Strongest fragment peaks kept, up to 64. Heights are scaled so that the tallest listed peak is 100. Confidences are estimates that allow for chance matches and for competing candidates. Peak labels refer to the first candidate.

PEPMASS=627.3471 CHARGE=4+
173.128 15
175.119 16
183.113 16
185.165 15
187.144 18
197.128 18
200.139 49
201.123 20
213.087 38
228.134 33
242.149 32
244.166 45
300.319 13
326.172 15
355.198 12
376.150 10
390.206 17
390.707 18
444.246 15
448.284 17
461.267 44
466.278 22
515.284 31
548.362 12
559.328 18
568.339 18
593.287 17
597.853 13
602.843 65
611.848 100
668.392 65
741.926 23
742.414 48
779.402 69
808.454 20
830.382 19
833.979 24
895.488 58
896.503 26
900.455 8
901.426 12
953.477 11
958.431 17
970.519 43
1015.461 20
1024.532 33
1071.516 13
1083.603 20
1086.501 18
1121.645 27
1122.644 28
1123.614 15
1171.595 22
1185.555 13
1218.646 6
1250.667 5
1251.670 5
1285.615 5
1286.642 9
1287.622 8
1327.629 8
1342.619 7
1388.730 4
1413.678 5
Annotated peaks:
| m/z | ion |
|---|---|
| 461.27 | b8^2 |
| 559.33 | b10-18^2 |
| 568.34 | b10^2 |
| 602.84 | b11-18^2 |
| 611.85 | b11^2 |
| 668.39 | b12^2 |
| 741.93 | b13^2 |
| 808.45 | y7 |
| 895.49 | y8 |
| 1024.53 | y9 |
| 1171.60 | y10 |
Call: RPRPLSVDLTSIFESGDTFLKK (confidence 0.90)
Modified residues: none | Formula: C113H184N30O34 | Bonds covered: 7 of 21 | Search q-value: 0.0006 | Protein: RIKEN cDNA 2900026A02 gene (2900026A02Rik, A0A1B0GR85) | Location: 283-304 | Species: Mus musculus | Residues whose order the peaks leave open: R1-D8, L9-T10, G16-K22
Probable second peptide in the scan: AAVAGEDGRMIAGQVLDINLAAEPK/4 at m/z 628.08, with b3 242.15, y2 244.17, y4 444.25, y5 515.28, y7 742.41, y9 970.52, y10 1083.60

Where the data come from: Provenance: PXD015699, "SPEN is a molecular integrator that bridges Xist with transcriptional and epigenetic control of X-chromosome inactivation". The sample under study is from Mus musculus. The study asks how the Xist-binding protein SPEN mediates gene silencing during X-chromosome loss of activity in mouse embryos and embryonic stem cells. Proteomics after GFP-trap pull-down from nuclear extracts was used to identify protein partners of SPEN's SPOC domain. The sample: material: nuclear extract; extract: GFP-trap immunoprecipitate. Digestion enzyme: trypsin. Fragmentation by HCD; spectra measured on Q Exactive HF-X.